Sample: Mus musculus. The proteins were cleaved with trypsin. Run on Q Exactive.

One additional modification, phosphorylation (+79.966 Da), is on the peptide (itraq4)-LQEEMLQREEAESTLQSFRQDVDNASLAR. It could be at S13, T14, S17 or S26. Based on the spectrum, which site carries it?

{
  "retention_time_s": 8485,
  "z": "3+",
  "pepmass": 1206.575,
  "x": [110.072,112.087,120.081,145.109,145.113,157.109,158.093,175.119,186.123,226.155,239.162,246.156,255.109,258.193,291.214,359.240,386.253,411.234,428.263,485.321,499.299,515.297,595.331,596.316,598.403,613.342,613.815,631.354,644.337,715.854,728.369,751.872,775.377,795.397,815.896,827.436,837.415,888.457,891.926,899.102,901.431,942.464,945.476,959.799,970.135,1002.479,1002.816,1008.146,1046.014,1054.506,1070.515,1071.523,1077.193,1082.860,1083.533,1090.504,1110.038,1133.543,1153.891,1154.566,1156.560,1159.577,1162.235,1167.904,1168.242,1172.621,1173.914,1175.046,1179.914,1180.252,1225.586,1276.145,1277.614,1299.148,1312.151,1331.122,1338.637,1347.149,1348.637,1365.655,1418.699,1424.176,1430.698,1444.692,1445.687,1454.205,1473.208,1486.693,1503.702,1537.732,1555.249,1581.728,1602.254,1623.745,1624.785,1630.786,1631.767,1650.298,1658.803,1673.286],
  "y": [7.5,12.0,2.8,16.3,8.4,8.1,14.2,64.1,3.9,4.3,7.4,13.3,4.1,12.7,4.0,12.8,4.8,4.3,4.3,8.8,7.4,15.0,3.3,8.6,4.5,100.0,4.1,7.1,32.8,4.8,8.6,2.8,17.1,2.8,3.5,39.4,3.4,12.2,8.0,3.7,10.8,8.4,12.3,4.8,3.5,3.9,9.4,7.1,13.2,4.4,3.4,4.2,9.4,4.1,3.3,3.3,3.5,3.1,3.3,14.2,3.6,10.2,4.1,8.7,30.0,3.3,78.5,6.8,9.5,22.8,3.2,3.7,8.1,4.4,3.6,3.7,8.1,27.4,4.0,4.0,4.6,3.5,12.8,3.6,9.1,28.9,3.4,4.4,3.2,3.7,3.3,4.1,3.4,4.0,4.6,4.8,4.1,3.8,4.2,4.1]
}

The modification must be on S26, not on S17, to fit b21^2+ at 1347.149 and b23^2+ at 1454.205. A modification at S26 accounts for b21^2+ at 1347.149 and b23^2+ at 1454.205, whereas one at T14 does not. b21^2+ at 1347.149 and b23^2+ at 1454.205 will fit S26 but will not fit S13. The modification is placed on S26, which gives (itraq4)-LQEEMLQREEAESTLQSFRQDVDNAS(ph)LAR.

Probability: 99%
What each peak is: 175.12 = y1; 246.16 = y2; 359.24 = y3; 258.19 = b1; 386.25 = b2; 515.30 = b3; 644.34 = b4; 775.38 = b5; 888.46 = b6; 1172.62 = b8; 1430.70 = b10; 715.85 = b10^2+; 1630.79 = b12; 815.90 = b12^2+; 1347.15 = b21^2+; 1454.21 = b23^2+; 157.11 = y1-H2O; 158.09 = y1-NH3; 428.26 = y4-H3PO4; 255.11 = y4-NH3^2+; 499.30 = y5-H3PO4; 613.34 = y6-H3PO4; 728.37 = y7-H3PO4; 827.44 = y8-H3PO4; 942.46 = y9-H3PO4; 1070.52 = y10-H3PO4; 613.82 = y11-H3PO4^2+; 945.48 = y17-H3PO4^2+; 1110.04 = y20-H3PO4^2+; 1631.77 = y28-H3PO4^2+; 901.43 = b14-NH3^2+; 1338.64 = b21-NH3^2+; 1445.69 = b23-NH3^2+; 1537.73 = b25-H2O^2+; 1173.91 = precursor-H3PO4^3+; 112.09 = immonium R-NH3; 120.08 = immonium F; 145.11 = tag ion; 1071.52 = y10-H3PO4 isotope